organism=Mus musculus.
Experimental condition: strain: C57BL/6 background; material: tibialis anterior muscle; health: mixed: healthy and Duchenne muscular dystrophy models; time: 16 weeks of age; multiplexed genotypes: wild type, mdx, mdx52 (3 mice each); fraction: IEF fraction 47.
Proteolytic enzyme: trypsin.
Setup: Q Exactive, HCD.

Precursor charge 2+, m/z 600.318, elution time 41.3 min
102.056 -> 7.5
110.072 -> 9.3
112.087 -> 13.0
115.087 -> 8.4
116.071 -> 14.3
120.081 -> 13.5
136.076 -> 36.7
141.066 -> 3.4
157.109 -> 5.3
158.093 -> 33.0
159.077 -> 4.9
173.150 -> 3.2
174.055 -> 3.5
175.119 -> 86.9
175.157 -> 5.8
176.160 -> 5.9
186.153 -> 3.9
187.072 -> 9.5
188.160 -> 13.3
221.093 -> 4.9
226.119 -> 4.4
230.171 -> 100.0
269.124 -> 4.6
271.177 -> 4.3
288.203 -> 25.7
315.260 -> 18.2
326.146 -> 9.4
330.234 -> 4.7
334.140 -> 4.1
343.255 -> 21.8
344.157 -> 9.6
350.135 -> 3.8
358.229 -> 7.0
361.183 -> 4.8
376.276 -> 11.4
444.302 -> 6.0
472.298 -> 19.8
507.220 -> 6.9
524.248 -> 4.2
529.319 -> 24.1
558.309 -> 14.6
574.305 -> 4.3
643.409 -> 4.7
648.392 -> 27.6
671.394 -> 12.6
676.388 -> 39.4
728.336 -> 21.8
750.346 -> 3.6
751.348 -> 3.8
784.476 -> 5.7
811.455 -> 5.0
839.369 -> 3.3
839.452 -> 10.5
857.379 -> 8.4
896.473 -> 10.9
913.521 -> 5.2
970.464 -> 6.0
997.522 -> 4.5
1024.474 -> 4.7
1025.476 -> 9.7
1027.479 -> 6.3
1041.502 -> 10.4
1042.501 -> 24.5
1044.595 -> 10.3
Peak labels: 102.06 = immonium E, 112.09 = immonium R-NH3, 120.08 = immonium F, 136.08 = immonium Y, 157.11 = y1-H2O, 158.09 = y1-NH3, 159.08 = int. EG-CO, 175.12 = y1, 187.07 = int. EG, 221.09 = int. YG, 230.17 = cleaved tag, 315.26 = a1, 334.14 = int. EGF, 343.26 = b1, 344.16 = y3-NH3, 350.14 = int. YGE, 361.18 = y3, 444.30 = a2, 472.30 = b2, 507.22 = y4-NH3, 524.25 = y4, 529.32 = b3, 648.39 = a4, 676.39 = b4, 728.34 = y6, 811.46 = a5, 839.37 = y7-H2O, 839.45 = b5, 857.38 = y7, 896.47 = b6
Ranking:
#1 (+229.16)-LEGFYGER (0.99)
Mods: a TMT 6/10/11-plex tag on the N-terminus | Chemical formula: C52[13C]4H83N12[15N]O16 | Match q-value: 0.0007 | Protein: Dedicator of cytokinesis protein 7 (Dock7, Q8R1A4) | Location: 1867-1874 | Species: Mus musculus